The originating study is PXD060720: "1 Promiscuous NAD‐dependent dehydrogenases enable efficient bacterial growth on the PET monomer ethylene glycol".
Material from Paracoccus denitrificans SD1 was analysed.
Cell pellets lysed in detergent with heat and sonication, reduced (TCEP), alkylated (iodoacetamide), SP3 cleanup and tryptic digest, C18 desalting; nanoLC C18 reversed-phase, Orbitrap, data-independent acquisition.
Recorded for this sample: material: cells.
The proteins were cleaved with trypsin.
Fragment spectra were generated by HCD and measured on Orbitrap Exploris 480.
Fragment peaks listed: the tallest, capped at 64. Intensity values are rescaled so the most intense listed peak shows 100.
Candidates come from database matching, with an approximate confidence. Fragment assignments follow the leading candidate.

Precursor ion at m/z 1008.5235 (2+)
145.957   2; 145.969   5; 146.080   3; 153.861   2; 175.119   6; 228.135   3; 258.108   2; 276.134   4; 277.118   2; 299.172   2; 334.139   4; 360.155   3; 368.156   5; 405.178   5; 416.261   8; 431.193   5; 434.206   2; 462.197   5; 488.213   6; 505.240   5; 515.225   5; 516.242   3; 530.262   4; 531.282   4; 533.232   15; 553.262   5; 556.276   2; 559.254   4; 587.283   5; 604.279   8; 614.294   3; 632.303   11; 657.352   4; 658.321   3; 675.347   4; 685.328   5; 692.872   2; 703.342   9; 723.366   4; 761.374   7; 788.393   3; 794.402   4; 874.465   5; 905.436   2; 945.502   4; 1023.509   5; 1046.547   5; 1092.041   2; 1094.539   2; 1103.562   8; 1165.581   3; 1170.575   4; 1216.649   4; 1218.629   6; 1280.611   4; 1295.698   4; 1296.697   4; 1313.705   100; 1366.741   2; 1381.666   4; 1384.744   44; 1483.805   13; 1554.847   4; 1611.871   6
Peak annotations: 175.119 is y1 | 228.135 is int(GAV) | 258.108 is int(EGA) | 276.134 is b3 | 277.118 is int(FE) | 299.172 is int(GAVA) | 334.139 is int(GFE) | 405.178 is b4 | 416.261 is y3 | 434.206 is a5 | 462.197 is b5 | 505.240 is a6 | 515.225 is b6-H2O | 531.282 is y4 | 533.232 is b6 | 614.294 is b7-H2O | 632.303 is b7 | 657.352 is y12 2+ | 675.347 is a8 | 685.328 is b8-H2O | 692.872 is y13 2+ | 703.342 is b8 | 761.374 is y6 | 874.465 is y7 | 945.502 is y8 | 1046.547 is y9 | 1103.562 is y10 | 1216.649 is y11 | 1295.698 is y12-H2O | 1296.697 is y12-NH3 | 1313.705 is y12 | 1366.741 is y13-H2O | 1384.744 is y13 | 1483.805 is y14 | 1554.847 is y15 | 1611.871 is y16
Best candidate: AGFEGAVAPLGTAITEDQLR (prob. 99%)
Modified residues: none; Molecular formula: C88H142N24O30; Theoretical neutral mass: 2015.0324 Da; Precursor mass error: +0.0 ppm; Share of listed intensity explained: 75%; Bond coverage: 15 of 19; Protein match: DNA primase (dnaG, A1B9E5); Species: Paracoccus denitrificans; Residues the ladder does not order: A1-F3, T15-E16, Q18-L19